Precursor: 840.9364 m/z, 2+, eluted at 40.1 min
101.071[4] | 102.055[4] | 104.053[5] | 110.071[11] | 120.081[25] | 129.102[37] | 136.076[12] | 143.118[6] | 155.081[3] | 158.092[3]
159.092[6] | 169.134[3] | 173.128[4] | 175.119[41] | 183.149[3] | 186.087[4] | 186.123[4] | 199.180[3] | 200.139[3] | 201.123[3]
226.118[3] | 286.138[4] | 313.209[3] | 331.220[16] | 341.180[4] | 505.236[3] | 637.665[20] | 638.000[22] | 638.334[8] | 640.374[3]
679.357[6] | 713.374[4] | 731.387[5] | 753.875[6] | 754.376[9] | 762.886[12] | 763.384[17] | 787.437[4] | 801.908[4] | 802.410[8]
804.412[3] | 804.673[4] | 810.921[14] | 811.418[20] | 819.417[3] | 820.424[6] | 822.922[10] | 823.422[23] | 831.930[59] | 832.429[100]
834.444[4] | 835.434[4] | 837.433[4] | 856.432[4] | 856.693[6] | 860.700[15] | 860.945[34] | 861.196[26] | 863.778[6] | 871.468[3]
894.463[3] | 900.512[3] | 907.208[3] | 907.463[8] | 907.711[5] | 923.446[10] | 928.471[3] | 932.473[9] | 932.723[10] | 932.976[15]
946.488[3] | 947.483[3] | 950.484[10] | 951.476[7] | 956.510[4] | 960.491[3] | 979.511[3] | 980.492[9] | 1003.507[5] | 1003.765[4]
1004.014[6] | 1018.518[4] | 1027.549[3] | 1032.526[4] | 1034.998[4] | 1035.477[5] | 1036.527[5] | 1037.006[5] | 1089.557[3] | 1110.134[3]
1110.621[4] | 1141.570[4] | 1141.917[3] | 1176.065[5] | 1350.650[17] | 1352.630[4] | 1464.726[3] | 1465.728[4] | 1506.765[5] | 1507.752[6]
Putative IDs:
1. AFFEAIRDWVDRR (prob. 85%)
Formula: C77H113N23O20
Mass error: +3.0 ppm
Share of listed intensity explained: 36%
Source protein: cysteine-S-conjugate beta-lyase (Amuc_2102, B2UPN3)
Observed mass: 1679.858 Da
Order taken from the database: A1-I6, W9-D11
Ion assignments: 102.06: immonium E, 120.08: immonium F, 158.09: y1-NH3, 159.09: immonium W, 175.12: y1, 313.21: y2-H2O, 331.22: y2, 679.36: b6, 713.37: y5-H2O, 731.39: y5, 753.88: b12++, 754.38: b12++ isotope, 831.93: p-H2O++, 832.43: p-NH3++, 835.43: b7, 932.47: b8-H2O, 950.48: b8, 1350.65: b11, 1506.77: b12

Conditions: The origin of the sample is Akkermansia muciniphila ATCC BAA-835. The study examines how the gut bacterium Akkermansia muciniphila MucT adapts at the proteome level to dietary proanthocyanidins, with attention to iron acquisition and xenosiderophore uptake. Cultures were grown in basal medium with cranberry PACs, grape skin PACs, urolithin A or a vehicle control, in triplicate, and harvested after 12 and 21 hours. The sample: strain: MucT (ATCC BAA-835); material: cells; medium: basal medium; treatment: vehicle control; time: 12 h. Proteins were subjected to digestion with trypsin. The peptide ions were fragmented by HCD; the mass spectrometer was Orbitrap Exploris 480.